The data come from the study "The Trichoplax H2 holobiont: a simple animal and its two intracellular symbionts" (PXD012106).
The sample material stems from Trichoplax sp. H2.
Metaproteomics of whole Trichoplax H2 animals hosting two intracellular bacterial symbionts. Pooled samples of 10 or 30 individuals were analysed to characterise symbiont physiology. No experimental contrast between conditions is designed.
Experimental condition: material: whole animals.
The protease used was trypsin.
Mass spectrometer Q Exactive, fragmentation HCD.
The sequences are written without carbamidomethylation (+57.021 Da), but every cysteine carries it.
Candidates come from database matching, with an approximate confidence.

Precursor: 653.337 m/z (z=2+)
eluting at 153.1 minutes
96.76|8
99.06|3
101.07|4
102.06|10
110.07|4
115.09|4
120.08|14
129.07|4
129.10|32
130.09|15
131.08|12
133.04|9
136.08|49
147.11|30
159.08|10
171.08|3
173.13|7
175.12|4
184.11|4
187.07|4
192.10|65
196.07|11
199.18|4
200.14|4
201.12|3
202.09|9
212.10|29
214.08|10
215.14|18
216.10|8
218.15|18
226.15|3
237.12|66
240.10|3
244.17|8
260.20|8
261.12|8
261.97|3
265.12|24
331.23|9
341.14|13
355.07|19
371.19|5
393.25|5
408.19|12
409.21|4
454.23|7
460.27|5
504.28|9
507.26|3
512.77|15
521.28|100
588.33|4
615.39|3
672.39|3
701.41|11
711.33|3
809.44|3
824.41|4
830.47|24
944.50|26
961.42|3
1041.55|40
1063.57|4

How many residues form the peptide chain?
The peptide has 11 residues.

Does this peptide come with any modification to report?
No, there is none to report.

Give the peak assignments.
147.11,y1 +K
218.15,y2 +A
331.23,y3 +L
460.27,y4 +E
588.33,y5 +Q
701.41,y6 +L
830.47,y7 +E
944.50,y8 +N
1041.55,y9 +P
521.28,y9++
265.12,b2 +YT
129.10,y1-H2O
130.09,y1-NH3
200.14,y2-H2O
201.12,y2-NH3
512.77,y9-NH3++
237.12,a2
184.11,internal PN-CO
212.10,internal PN
341.14,internal PNE
371.19,internal ELQ
454.23,internal PNEL
711.33,internal PNELQE
101.07,imm. Q
102.06,imm. E
136.08,imm. Y

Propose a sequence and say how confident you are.
YTPNELQELAK
Match probability: 99%